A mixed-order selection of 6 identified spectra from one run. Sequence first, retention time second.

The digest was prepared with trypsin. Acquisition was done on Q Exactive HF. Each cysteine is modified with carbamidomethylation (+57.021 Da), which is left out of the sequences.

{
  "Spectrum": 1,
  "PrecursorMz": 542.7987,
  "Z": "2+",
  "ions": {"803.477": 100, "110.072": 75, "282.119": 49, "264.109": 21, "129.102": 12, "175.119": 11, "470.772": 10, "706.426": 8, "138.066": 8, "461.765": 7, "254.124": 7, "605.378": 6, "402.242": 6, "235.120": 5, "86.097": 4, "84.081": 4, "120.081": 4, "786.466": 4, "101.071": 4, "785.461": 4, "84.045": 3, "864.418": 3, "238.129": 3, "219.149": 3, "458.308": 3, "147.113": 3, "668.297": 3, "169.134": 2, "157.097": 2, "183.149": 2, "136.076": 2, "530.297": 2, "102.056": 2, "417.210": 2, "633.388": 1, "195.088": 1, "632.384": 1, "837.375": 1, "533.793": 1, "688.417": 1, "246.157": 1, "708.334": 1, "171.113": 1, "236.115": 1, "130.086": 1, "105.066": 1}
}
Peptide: SGHPTFALVR
ID confidence: 0.99
Other contenders: n/a
Ions assigned:
86.097 imm L/I
110.072 imm H
120.081 imm F
175.119 y1
195.088 GH internal
235.120 HP internal
254.124 a3
264.109 b3-H2O
282.119 b3
402.242 y7++
417.210 PTFA internal
458.308 y4
461.765 y8-H2O++
470.772 y8++
530.297 PTFAL internal
533.793 parent-H2O++
605.378 y5
688.417 y6-H2O
706.426 y6
785.461 y7-H2O
803.477 y7
RT: 29.6 min

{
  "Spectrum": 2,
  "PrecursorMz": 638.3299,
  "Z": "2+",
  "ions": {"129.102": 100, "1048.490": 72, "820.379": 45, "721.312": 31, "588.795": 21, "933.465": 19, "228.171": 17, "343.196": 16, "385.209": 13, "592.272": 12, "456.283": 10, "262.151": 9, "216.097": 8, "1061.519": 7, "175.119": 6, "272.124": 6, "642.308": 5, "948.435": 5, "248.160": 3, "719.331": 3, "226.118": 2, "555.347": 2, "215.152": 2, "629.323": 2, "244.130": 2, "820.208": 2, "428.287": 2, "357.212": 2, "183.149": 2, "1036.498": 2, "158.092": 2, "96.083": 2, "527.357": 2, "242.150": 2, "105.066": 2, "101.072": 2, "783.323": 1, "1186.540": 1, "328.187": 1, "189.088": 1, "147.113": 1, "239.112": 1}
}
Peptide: VKDIVESNESR
ID confidence: 0.99
Other contenders: n/a
Ions assigned:
158.092 y1-NH3
175.119 y1
228.171 b2
244.130 KD internal
262.151 y2
328.187 DIV internal
343.196 b3
357.212 KDI internal
428.287 a4
456.283 b4
527.357 a5
555.347 b5
588.795 y10++
592.272 y5
629.323 parent-H2O++
721.312 y6
820.379 y7
933.465 y8
1048.490 y9
RT: 13.9 min

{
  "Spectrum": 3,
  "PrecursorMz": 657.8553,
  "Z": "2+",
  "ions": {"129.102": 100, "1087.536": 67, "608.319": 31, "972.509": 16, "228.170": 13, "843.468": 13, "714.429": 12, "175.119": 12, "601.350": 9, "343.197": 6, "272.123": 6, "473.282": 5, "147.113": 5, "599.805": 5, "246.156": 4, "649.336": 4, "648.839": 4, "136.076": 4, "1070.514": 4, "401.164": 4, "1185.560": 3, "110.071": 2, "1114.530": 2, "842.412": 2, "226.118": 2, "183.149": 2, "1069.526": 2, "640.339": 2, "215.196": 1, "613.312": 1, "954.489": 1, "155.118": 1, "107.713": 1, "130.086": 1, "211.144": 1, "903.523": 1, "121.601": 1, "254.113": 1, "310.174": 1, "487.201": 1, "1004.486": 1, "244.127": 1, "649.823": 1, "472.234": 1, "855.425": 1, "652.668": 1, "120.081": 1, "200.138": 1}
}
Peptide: VKDEELQNLAR
ID confidence: 0.99
Other contenders: n/a
Ions assigned:
175.119 y1
211.144 b2-NH3
228.170 b2
244.127 KD internal
246.156 y2
343.197 b3
473.282 y4
487.201 DEEL internal
599.805 y10-NH3++
608.319 y10++
649.336 parent-NH3++
714.429 y6
843.468 y7
972.509 y8
1069.526 y9-H2O
1070.514 y9-NH3
1087.536 y9
RT: 25.9 min

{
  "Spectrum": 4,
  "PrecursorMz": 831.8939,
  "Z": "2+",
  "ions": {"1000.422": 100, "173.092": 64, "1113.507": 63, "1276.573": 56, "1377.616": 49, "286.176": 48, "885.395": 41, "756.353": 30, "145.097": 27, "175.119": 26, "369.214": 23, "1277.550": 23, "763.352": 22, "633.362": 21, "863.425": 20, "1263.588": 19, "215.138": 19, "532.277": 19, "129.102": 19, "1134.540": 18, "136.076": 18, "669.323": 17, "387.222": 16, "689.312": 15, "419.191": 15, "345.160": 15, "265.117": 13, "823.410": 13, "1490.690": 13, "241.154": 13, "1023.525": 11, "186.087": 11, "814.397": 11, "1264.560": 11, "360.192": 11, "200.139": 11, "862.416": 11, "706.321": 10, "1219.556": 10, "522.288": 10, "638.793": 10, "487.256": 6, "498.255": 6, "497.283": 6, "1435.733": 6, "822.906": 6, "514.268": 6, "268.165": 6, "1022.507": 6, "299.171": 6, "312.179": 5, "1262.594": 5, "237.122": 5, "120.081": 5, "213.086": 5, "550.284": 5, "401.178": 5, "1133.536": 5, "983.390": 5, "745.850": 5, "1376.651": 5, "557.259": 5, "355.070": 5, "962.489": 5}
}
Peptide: TAITYIDESGNWHR
ID confidence: 0.99
Other contenders: n/a
Ions assigned:
136.076 imm Y
145.097 a2
173.092 b2
175.119 y1
215.138 IT internal
237.122 TY-CO internal
265.117 TY internal
268.165 b3-H2O
286.176 b3
312.179 y2
369.214 b4-H2O
387.222 b4
498.255 y3
522.288 a5
532.277 b5-H2O
550.284 b5
557.259 y9++
638.793 y10++
669.323 y5
689.312 y11++
745.850 y12++
756.353 y6
822.906 parent-H2O++
885.395 y7
983.390 y8-NH3
1000.422 y8
1113.507 y9
1276.573 y10
1377.616 y11
1490.690 y12
RT: 41.0 min

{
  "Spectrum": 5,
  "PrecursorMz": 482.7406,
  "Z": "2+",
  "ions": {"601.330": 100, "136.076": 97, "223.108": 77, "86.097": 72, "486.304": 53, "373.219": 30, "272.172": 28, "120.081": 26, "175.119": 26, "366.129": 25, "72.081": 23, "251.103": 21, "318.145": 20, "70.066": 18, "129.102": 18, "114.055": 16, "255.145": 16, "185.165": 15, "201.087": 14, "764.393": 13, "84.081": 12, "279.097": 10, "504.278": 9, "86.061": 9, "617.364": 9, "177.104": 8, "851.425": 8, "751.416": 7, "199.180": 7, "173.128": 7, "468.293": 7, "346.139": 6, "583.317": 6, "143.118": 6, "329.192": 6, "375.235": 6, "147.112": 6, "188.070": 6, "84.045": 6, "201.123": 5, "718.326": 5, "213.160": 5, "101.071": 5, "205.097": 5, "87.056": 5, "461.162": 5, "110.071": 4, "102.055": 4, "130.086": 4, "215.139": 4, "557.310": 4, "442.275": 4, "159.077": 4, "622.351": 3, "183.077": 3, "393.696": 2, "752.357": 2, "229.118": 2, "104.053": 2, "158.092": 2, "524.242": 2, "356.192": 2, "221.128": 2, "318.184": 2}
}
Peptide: AEYDLTPR
ID confidence: 0.98
Other contenders: n/a
Ions assigned:
70.066 imm P
84.045 imm E-H2O
86.097 imm L/I
102.055 imm E
136.076 imm Y
158.092 y1-NH3
175.119 y1
183.077 b2-H2O
201.087 b2
201.123 DL-CO internal
215.139 LT internal
229.118 DL internal
251.103 YD-CO internal
255.145 y2-NH3
272.172 y2
279.097 YD internal
346.139 b3-H2O
356.192 y3-NH3
373.219 y3
468.293 y4-H2O
486.304 y4
583.317 y5-H2O
601.330 y5
764.393 y6
RT: 44.1 min

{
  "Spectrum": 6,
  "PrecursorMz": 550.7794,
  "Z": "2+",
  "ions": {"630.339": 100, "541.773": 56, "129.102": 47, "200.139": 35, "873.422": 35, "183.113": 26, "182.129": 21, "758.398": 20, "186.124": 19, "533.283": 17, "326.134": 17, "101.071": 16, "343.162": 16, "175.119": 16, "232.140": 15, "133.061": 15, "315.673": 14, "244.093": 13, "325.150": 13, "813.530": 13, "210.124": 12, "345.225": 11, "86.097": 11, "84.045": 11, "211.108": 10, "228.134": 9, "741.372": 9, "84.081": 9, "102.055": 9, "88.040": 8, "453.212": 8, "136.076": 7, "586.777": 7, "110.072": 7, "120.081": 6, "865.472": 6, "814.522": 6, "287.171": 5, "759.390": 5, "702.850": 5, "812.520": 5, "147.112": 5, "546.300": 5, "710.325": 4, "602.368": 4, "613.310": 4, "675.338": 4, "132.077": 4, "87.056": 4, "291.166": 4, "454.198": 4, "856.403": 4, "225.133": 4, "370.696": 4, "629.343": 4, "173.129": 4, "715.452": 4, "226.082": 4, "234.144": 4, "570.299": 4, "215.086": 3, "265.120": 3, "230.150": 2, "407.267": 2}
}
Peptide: QVDQPGMIGR
ID confidence: 0.99
Other contenders: n/a
Ions assigned:
84.045 imm Q-NH3
86.097 imm L/I
88.040 imm D
101.071 a1
175.119 y1
200.139 a2
210.124 b2-H2O
211.108 b2-NH3
228.134 b2
232.140 y2
244.093 DQ internal
315.673 y6++
325.150 b3-H2O
326.134 b3-NH3
343.162 b3
345.225 y3
453.212 b4-H2O
533.283 y5
541.773 parent-H2O++
613.310 y6-NH3
630.339 y6
741.372 y7-NH3
758.398 y7
856.403 y8-NH3
873.422 y8
RT: 25.9 min